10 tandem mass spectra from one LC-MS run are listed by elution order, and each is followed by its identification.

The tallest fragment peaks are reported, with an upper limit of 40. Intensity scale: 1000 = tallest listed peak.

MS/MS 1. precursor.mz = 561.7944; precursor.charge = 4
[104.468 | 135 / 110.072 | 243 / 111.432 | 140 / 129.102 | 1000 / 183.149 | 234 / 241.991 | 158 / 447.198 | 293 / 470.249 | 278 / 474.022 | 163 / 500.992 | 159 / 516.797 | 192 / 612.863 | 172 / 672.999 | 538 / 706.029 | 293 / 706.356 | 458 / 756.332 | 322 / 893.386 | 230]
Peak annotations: 110.072 immonium H, 447.198 y8 2+, 470.249 y4, 672.999 y19 3+, 706.029 y20 3+, 756.332 y7, 893.386 y8
Interpretation: KVTSRPSSAPQIVHGNDHASR
Confidence: 0.90
Close rivals: n/a
PTMs: none | Intensity explained: 44% | Cleavages seen: 5 of 20 | Measured neutral mass: 2243.148 Da | Residues whose order the peaks leave open: T3-V13, G15-D17, H18-R21

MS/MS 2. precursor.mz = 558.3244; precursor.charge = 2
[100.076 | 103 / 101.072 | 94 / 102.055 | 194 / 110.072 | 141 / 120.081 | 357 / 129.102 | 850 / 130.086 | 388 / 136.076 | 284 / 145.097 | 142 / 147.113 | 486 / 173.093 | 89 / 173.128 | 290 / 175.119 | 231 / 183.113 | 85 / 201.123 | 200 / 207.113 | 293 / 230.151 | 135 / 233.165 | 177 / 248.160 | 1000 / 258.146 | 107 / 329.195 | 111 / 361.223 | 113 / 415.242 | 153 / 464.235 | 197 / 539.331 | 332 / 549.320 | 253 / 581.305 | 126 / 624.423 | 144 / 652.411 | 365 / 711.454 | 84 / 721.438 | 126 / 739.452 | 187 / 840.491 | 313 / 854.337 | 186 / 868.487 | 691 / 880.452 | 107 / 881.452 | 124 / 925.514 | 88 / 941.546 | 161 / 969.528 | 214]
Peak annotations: 102.055 immonium E, 129.102 y1-H2O, 130.086 y1-NH3, 145.097 int. AT-CO, 147.113 y1, 173.093 int. AT, 173.128 int. LS-CO, 183.113 int. LS-H2O, 201.123 int. LS, 230.151 y2-H2O, 248.160 y2, 329.195 b3, 361.223 b7-H2O 2+, 464.235 y4, 539.331 b5, 549.320 p-H2O 2+, 624.423 a6, 652.411 b6, 711.454 a7, 721.438 b7-H2O, 739.452 b7, 840.491 a8, 868.487 b8, 941.546 a9, 969.528 b9
Interpretation: RATPILSETK
Confidence: 0.99
Close rivals: n/a
PTMs: none | Intensity explained: 74% | Cleavages seen: 6 of 9 | Measured neutral mass: 1114.634 Da | Residues whose order the peaks leave open: R1-T3, P4-I5

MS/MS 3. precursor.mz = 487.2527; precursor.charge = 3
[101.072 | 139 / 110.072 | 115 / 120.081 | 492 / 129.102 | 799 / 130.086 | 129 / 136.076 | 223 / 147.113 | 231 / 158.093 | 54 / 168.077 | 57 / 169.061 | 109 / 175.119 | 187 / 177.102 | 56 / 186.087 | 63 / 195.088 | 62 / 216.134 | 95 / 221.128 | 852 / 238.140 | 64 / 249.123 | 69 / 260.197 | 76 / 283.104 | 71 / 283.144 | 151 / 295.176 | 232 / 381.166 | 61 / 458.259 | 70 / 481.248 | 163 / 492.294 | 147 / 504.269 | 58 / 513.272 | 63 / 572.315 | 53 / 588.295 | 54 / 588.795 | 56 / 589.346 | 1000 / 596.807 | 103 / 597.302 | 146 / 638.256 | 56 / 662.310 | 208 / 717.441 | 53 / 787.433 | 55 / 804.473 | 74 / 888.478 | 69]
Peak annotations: 101.072 a1, 120.081 immonium F, 158.093 a2, 168.077 b2-H2O, 169.061 b2-NH3, 175.119 y1, 186.087 b2, 216.134 int. SK, 238.140 y4-NH3 2+, 283.104 b3-NH3, 295.176 y5 2+, 458.259 y8-NH3 2+, 481.248 p-H2O 3+, 492.294 y4, 572.315 y5-NH3, 589.346 y5, 717.441 y6, 804.473 y7
Interpretation: QGNNNQSKPGFLR
Confidence: 0.99
Close rivals: n/a
PTMs: none | Intensity explained: 46% | Cleavages seen: 6 of 12 | Measured neutral mass: 1458.736 Da | Residues whose order the peaks leave open: Q1-G2, N3-Q6, G10-L12

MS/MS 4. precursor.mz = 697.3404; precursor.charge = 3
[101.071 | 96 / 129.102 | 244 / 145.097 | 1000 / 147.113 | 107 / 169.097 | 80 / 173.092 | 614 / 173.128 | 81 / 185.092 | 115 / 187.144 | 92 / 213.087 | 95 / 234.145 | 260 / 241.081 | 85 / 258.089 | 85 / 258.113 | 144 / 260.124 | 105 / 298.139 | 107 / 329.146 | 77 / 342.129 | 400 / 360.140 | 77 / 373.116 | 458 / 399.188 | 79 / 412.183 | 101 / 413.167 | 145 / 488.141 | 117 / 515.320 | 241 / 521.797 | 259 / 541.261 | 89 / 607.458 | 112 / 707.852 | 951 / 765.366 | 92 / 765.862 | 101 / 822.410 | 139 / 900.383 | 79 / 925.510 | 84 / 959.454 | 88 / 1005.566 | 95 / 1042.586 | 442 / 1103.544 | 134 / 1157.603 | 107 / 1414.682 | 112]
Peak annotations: 101.071 immonium Q, 129.102 y1-H2O, 145.097 a2, 147.113 y1, 169.097 int. PA, 173.092 b2, 185.092 int. PS, 213.087 int. DP, 234.145 y2, 258.089 int. PC(cam), 260.124 b3, 329.146 b4-H2O, 373.116 int. DPC(cam), 488.141 int. DPC(cam)D, 515.320 y5, 521.797 y10 2+, 707.852 y13 2+, 765.366 y14 2+, 765.862 y14 2+ isotope, 959.454 y18 2+, 1042.586 y10, 1157.603 y11
Interpretation: TASSTLDPC(cam)DPSSQKPAISK
Confidence: 0.90
Close rivals: n/a
PTMs: carbamidomethylation on C9 | Intensity explained: 73% | Cleavages seen: 9 of 19 | Measured neutral mass: 2088.999 Da | Residues whose order the peaks leave open: T1-A2, S4-L6, P8-C9, P11-K15, P16-I18

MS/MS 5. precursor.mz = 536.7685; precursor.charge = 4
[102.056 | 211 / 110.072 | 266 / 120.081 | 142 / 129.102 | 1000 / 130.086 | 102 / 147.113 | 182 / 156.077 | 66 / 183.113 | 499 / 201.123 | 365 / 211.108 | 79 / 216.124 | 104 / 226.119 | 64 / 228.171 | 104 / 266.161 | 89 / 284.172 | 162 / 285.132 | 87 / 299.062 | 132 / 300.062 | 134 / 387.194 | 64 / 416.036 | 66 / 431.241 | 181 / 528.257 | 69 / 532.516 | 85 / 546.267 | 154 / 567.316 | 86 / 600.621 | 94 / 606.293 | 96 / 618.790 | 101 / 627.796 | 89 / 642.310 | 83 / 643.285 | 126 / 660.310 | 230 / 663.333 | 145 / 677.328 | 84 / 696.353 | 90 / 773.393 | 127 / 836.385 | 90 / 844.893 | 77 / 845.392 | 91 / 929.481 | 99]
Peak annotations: 102.056 a1, 110.072 immonium H, 120.081 immonium F, 129.102 y1-H2O, 130.086 y1-NH3, 147.113 y1, 201.123 a2, 211.108 b2-H2O, 216.124 y3 2+, 228.171 int. VK, 266.161 y2-H2O, 284.172 y2, 431.241 y3, 528.257 y4-H2O, 532.516 p-NH3 4+, 546.267 y4, 567.316 b5-H2O, 606.293 y15 3+, 627.796 b11-H2O 2+, 643.285 y5-NH3, 660.310 y5, 677.328 b12-H2O 2+, 696.353 b6-H2O, 773.393 y6, 836.385 y14-NH3 2+, 844.893 y14 2+, 845.392 y14 2+ isotope, 929.481 y8
Interpretation: EVVKEEEEDKGVLNDFHK
Confidence: 0.99
Close rivals: n/a
PTMs: none | Intensity explained: 75% | Cleavages seen: 9 of 17 | Measured neutral mass: 2143.045 Da | Residues whose order the peaks leave open: E1-V3, E5-K10, G11-V12

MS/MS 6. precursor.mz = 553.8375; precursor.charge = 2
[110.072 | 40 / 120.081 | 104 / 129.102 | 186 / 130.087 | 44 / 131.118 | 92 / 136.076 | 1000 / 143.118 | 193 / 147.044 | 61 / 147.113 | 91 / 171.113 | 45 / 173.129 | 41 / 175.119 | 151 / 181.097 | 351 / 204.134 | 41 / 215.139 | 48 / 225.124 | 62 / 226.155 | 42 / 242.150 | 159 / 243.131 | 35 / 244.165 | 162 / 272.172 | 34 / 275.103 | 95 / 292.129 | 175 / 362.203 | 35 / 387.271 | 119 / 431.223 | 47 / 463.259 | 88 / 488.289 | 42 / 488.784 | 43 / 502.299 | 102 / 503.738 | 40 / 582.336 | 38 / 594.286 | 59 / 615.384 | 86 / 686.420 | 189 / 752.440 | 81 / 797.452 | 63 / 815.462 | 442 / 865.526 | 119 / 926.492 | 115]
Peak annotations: 110.072 immonium H, 129.102 y1-H2O, 130.087 y1-NH3, 147.113 y1, 204.134 y2, 225.124 b2-NH3, 242.150 b2, 488.784 y9-NH3 2+, 582.336 y5, 752.440 y7, 865.526 y8
Interpretation: LQLGLHLQGK
Confidence: 0.90
Close rivals: n/a
PTMs: none | Intensity explained: 18% | Cleavages seen: 5 of 9 | Measured neutral mass: 1105.660 Da | Residues whose order the peaks leave open: L1-Q2, G4-L5, H6-Q8

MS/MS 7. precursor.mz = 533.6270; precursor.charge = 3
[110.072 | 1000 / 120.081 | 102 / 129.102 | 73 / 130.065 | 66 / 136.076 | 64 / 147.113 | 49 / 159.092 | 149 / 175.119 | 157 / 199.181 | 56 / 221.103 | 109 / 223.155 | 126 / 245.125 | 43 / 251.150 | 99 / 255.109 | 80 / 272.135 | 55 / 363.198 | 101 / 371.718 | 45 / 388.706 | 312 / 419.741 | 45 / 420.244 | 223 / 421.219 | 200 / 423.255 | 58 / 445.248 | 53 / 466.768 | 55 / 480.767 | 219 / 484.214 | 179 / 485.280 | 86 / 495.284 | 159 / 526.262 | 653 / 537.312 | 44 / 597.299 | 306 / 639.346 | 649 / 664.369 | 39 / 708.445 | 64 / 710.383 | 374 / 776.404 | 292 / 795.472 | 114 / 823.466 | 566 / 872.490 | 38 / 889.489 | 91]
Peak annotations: 110.072 immonium H, 136.076 immonium Y, 175.119 y1, 223.155 int. LH-CO, 245.125 y2-NH3, 251.150 int. LH, 255.109 b2-NH3, 272.135 b2, 363.198 y3, 388.706 y6 2+, 445.248 y7 2+, 480.767 b8 2+, 484.214 b4, 495.284 y12 3+, 526.262 y4, 537.312 b9 2+, 597.299 b5, 639.346 y5, 664.369 y11 2+, 710.383 b6, 776.404 y6, 795.472 a7, 823.466 b7, 889.489 y7
Interpretation: DRPDLILHIYTSR
Confidence: 0.99
Close rivals: n/a
PTMs: none | Intensity explained: 80% | Cleavages seen: 10 of 12 | Measured neutral mass: 1597.859 Da | Residues whose order the peaks leave open: P3-D4, T11-S12

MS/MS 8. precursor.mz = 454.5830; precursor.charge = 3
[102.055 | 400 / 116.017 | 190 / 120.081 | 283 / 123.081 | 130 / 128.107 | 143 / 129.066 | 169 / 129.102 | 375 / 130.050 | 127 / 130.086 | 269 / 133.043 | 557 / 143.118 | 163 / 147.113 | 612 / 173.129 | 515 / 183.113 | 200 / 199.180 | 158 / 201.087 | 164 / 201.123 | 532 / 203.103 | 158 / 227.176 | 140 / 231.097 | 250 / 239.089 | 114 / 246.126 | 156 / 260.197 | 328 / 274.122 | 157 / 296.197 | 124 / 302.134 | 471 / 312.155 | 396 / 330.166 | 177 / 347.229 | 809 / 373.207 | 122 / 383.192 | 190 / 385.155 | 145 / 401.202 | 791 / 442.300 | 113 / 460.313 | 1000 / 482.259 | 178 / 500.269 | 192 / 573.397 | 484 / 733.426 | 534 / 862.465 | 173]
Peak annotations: 102.055 immonium E, 129.102 y1-H2O, 130.086 y1-NH3, 133.043 immonium C(cam), 147.113 y1, 173.129 a2, 183.113 b2-H2O, 199.180 int. LL-CO, 201.087 int. EA, 201.123 b2, 203.103 int. TE-CO, 227.176 int. LL, 231.097 int. TE, 246.126 int. C(cam)L-CO, 260.197 y2, 274.122 int. C(cam)L, 302.134 int. TEA, 312.155 b3-H2O, 330.166 b3, 347.229 y3, 373.207 a4, 383.192 b4-H2O, 401.202 b4, 442.300 y4-H2O, 460.313 y4, 482.259 b5-H2O, 500.269 b5, 573.397 y5, 733.426 y6, 862.465 y7
Interpretation: VTEAVEC(cam)LLSLK
Confidence: 0.99
Close rivals: n/a
PTMs: carbamidomethylation on C7 | Intensity explained: 87% | Cleavages seen: 10 of 11 | Measured neutral mass: 1360.727 Da | Residues whose order the peaks leave open: V1-T2

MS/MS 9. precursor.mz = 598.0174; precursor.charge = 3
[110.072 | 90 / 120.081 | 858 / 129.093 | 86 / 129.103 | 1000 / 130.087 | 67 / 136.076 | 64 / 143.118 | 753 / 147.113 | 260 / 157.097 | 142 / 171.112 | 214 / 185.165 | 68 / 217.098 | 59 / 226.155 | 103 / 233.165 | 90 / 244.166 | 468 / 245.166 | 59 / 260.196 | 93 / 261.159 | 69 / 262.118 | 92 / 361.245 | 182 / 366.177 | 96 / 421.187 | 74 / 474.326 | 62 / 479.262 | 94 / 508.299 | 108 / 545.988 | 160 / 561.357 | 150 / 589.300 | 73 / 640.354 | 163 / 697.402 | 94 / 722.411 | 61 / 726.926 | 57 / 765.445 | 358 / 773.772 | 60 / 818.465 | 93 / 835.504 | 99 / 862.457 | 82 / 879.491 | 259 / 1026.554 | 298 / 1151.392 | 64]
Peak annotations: 110.072 immonium H, 120.081 immonium F, 129.103 a2, 130.087 y1-NH3, 147.113 y1, 157.097 b2, 226.155 a3, 244.166 y2, 366.177 int. IDH, 479.262 int. IDHL, 545.988 y14 3+, 589.300 int. PSKFE, 722.411 y6, 818.465 y14 2+, 835.504 y7
Interpretation: GVPSKFELVIDHLIPK
Confidence: 0.90
Close rivals: n/a
PTMs: none | Intensity explained: 50% | Cleavages seen: 5 of 15 | Measured neutral mass: 1791.030 Da | Residues whose order the peaks leave open: G1-V2, P3-V9, D11-I14
Likely also present: GIFNGFSITLK (2+), giving 171.112 b2, 260.196 y2, 361.245 y3, 474.326 y4, 561.357 y5, 765.445 y7, 879.491 y8, 1026.554 y9

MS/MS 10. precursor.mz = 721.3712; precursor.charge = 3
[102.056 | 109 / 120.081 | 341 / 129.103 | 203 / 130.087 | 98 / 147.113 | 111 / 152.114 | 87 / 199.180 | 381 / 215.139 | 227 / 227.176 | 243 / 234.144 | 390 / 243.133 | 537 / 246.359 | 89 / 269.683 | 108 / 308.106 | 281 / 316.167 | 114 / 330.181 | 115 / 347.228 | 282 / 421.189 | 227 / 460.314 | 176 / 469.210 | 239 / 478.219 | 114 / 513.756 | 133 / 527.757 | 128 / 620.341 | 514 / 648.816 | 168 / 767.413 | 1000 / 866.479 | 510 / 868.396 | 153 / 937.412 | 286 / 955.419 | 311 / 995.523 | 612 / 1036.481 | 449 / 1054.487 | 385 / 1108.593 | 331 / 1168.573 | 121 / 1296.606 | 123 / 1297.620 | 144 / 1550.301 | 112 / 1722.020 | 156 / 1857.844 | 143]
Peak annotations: 102.056 immonium E, 120.081 immonium F, 129.103 y1-H2O, 130.087 y1-NH3, 147.113 y1, 199.180 a2, 215.139 int. LE-CO, 227.176 b2, 234.144 y2, 243.133 int. LE, 308.106 int. FC(cam), 347.228 y3, 421.189 int. FC(cam)I, 460.314 y4, 469.210 b9-H2O 2+, 478.219 b9 2+, 527.757 b10 2+, 620.341 y5, 648.816 b12 2+, 767.413 y6, 866.479 y7, 868.396 b8, 937.412 b9-H2O, 955.419 b9, 995.523 y8, 1036.481 b10-H2O, 1054.487 b10, 1108.593 y9, 1296.606 b12
Interpretation: ILAC(cam)HGTDSVLEVFC(cam)ILSK
Confidence: 0.99
Close rivals: n/a
PTMs: carbamidomethylation on C4 and carbamidomethylation on C15 | Intensity explained: 87% | Cleavages seen: 12 of 18 | Measured neutral mass: 2161.092 Da | Residues whose order the peaks leave open: A3-D8

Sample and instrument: Species: Mus musculus. Experimental condition: strain: E14 mouse embryonic stem cells; material: cell lysate; genotype: stable expression of human PADI4; extract: cyclic peptide pull-down. Protease used: trypsin. For these measurements the instrument was Q Exactive and fragmentation was done by HCD.